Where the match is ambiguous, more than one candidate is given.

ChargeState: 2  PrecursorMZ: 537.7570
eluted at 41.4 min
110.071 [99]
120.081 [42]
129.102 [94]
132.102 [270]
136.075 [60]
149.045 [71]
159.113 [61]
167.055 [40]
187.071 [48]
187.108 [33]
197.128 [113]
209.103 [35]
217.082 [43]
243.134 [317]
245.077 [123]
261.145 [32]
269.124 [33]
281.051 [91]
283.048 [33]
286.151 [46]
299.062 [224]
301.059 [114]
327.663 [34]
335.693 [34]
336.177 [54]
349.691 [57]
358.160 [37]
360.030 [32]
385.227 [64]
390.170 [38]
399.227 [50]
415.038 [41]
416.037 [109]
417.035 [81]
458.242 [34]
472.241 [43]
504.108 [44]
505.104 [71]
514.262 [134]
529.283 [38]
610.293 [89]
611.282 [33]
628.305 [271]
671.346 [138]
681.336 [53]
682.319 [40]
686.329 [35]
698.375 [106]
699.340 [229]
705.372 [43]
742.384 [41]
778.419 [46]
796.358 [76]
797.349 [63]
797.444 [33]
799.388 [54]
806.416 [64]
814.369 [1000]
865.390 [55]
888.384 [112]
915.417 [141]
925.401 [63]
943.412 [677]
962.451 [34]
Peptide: ERIDNADEL 99%
Calculated monoisotopic mass: 1073.4989 Da | Precursor mass error: +0.5 ppm | Matched intensity: 61% | Backbone bonds with an ion: 6 of 8
Marked peaks: 132.102 y1, 187.071 int. AD, 217.082 int. DE-CO, 243.134 y2-H2O, 245.077 int. DE, 261.145 y2, 269.124 b2-NH3, 286.151 b2, 358.160 y3-H2O, 514.262 b4, 610.293 b5-H2O, 611.282 b5-NH3, 628.305 b5, 671.346 a6, 681.336 b6-H2O, 682.319 b6-NH3, 699.340 b6, 796.358 b7-H2O, 797.349 b7-NH3, 814.369 b7, 915.417 a8, 925.401 b8-H2O, 943.412 b8

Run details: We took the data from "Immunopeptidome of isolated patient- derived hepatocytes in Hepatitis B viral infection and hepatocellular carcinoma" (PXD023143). The biological source of the sample is Homo sapiens. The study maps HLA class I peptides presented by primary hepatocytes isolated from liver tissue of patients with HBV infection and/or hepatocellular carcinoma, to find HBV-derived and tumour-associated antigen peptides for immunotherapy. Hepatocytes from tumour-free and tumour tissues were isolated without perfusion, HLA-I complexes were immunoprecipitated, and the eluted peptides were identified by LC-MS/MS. Recorded for this sample: extract: HLA-I bound peptides (immunoprecipitation). The peptides under study were measured in the absence of a protease digestion step. Note that the data were acquired on Orbitrap Fusion Lumos with HCD fragmentation.